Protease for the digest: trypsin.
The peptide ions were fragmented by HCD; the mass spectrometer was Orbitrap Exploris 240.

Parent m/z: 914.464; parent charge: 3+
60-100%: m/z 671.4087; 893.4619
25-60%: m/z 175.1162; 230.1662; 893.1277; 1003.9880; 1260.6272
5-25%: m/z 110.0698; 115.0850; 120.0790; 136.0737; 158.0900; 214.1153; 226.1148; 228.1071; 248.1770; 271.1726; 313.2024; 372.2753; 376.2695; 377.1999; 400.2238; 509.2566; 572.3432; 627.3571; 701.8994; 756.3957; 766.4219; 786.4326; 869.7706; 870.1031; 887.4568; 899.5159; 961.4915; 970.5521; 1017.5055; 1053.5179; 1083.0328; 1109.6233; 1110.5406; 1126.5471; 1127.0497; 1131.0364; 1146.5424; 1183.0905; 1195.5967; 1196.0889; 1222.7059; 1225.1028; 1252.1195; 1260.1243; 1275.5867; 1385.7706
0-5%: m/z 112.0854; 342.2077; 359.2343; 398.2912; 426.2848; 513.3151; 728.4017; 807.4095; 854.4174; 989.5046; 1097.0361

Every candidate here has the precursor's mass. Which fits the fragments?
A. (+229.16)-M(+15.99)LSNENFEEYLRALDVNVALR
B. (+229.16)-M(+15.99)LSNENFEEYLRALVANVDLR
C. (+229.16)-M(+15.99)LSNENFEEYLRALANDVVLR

A
Ion matches (b and y): 14 for A, 11 for B and 11 for C.

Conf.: 99%
Fragment matches: 112.0854 is R-NH3 immonium, 120.0790 is F immonium, 136.0737 is Y immonium, 158.0900 is y1-NH3, 175.1162 is y1, 230.1662 is intact tag, 271.1726 is y2-NH3, 342.2077 is y3-NH3, 359.2343 is y3, 377.1999 is b1, 426.2848 is b2-CH4SO, 513.3151 is b3-CH4SO, 572.3432 is y5, 627.3571 is b4-CH4SO, 671.4087 is y6, 701.8994 is y12(2+), 756.3957 is b5-CH4SO, 766.4219 is y13(2+), 786.4326 is y7, 893.1277 is p-CH4SO(3+), 893.4619 is p-CH4SO(3+) isotope, 899.5159 is y8, 961.4915 is y16(2+), 970.5521 is y9, 1017.5055 is y17-NH3(2+), 1083.0328 is y18(2+), 1109.6233 is y10-NH3, 1126.5471 is y19(2+), 1127.0497 is y19(2+) isotope, 1146.5424 is b8-CH4SO, 1183.0905 is y20(2+), 1222.7059 is y11-NH3, 1275.5867 is b9-CH4SO, 1385.7706 is y12-NH3